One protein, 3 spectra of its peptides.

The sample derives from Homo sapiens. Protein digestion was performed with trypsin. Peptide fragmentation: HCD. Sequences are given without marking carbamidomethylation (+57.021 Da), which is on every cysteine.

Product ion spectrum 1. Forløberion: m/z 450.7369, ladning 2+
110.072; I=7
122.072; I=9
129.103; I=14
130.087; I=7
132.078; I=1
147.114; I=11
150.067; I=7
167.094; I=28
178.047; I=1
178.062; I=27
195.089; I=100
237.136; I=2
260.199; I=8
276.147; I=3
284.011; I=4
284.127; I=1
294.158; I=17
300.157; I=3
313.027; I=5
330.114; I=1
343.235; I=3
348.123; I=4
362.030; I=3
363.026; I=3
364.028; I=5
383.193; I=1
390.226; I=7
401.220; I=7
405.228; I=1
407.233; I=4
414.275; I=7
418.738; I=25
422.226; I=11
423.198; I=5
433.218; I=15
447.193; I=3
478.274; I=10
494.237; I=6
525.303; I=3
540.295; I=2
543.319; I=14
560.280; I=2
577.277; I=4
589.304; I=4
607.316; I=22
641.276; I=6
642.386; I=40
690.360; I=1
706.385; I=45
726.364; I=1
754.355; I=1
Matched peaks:
ion	m/z
imm H	110.07
y1-H2O	129.10
y1-NH3	130.09
y1	147.11
a2	167.09
b2	195.09
int(HV)	237.14
y2	260.20
b3-H2O	276.15
b3	294.16
int(VEA)	300.16
int(EAM(+15.99)-H2O)	330.11
y3-CH4SO	343.24
int(EAM(+15.99))	348.12
y7-CH4SO(2+)	390.23
y3	407.23
y4-CH4SO	414.28
precursor-CH4SO(2+)	418.74
y7(2+)	422.23
b4	423.20
int(VEAM(+15.99))	447.19
y4	478.27
b5	494.24
y5-CH4SO	543.32
b6-CH4SO	577.28
y5-H2O	589.30
y5	607.32
b6	641.28
y6-CH4SO	642.39
b7-CH4SO	690.36
y6	706.39
a7	726.36
b7	754.36
Proposed peptide: GHVEAM(+15.99)LK [0.99]

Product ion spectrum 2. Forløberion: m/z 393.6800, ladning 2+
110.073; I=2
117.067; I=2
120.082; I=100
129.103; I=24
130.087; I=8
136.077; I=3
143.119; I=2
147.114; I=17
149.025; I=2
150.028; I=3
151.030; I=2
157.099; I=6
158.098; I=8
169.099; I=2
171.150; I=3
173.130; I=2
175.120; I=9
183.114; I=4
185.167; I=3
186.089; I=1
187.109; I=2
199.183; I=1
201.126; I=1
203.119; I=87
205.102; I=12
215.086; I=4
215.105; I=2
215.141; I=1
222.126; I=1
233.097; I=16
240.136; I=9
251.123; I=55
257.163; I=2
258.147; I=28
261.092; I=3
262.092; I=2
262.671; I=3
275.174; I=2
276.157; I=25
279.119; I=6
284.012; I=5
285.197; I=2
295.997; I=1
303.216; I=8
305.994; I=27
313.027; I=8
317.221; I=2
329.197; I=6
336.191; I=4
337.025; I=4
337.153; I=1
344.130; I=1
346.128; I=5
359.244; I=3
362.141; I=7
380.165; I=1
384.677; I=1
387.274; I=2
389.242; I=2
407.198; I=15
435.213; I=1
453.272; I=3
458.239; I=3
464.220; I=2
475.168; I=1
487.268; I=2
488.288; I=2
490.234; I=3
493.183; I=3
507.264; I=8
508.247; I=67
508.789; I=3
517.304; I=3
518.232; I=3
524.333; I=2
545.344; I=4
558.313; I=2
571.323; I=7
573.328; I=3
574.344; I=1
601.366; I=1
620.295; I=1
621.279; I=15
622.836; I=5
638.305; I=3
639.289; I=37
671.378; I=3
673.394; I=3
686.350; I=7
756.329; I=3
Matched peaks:
ion	m/z
imm F	120.08
y1-H2O	129.10
y1-NH3	130.09
y1	147.11
int(MT-CO)	205.10
int(MT-H2O)	215.09
int(MT)	233.10
a2	251.12
y2-H2O	258.15
int(MQ(+0.98))	261.09
y2	276.16
b2	279.12
int(TMQ(+0.98)-H2O)	344.13
int(TMQ(+0.98))	362.14
b3	380.17
precursor-H2O(2+)	384.68
y3	407.20
y4-H2O	490.23
int(MTMQ(+0.98))	493.18
y4	508.25
y5-H2O	621.28
y5	639.29
Proposed peptide: FMTMQ(+0.98)K [0.90]

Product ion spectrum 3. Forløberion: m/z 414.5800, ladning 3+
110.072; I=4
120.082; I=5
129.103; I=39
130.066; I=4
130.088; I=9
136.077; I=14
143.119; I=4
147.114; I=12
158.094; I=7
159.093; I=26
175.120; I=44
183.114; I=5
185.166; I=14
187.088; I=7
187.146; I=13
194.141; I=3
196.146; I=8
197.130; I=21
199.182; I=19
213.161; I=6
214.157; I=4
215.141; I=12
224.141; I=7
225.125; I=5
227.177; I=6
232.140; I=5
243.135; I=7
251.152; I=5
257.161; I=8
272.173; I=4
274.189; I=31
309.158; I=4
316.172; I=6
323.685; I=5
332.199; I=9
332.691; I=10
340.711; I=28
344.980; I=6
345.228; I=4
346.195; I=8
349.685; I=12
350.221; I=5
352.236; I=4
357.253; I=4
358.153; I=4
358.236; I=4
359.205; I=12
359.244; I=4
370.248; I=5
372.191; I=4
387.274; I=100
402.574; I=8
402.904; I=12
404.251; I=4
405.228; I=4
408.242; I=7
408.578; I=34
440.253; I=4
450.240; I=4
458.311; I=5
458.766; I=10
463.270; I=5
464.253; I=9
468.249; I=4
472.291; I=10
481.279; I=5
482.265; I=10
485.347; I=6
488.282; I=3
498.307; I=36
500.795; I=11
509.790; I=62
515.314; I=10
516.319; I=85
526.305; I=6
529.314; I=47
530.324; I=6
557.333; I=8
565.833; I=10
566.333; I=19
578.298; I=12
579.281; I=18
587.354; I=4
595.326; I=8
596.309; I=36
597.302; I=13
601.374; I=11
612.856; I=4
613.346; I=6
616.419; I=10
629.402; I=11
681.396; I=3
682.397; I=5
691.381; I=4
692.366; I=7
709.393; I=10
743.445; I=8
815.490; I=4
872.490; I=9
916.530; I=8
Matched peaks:
ion	m/z
y1-NH3	158.09
y1	175.12
y3(2+)	194.14
a2	214.16
b2-H2O	224.14
b2-NH3	225.13
y2-NH3	257.16
y2	274.19
b3-H2O	352.24
b3	370.25
int(KEN)	372.19
y3	387.27
precursor-H2O(3+)	408.58
b4-H2O	481.28
b4-NH3	482.27
y4-H2O	498.31
y8(2+)	500.80
y4	516.32
y9(2+)	557.33
b5-H2O	595.33
b5-NH3	596.31
y5	629.40
b6-NH3	709.39
y6	743.45
y7	872.49
Proposed peptide: QLKENLQ(+0.98)LVR [0.99]

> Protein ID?
Ras and Rab interactor 2 (RIN2, Q8WYP3).

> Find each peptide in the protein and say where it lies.
GHVEAMLK (605-612), QLKENLQLVR (623-632), FMTMQK (658-663).

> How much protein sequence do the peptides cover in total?
Coverage = 24/895 residues = 3%.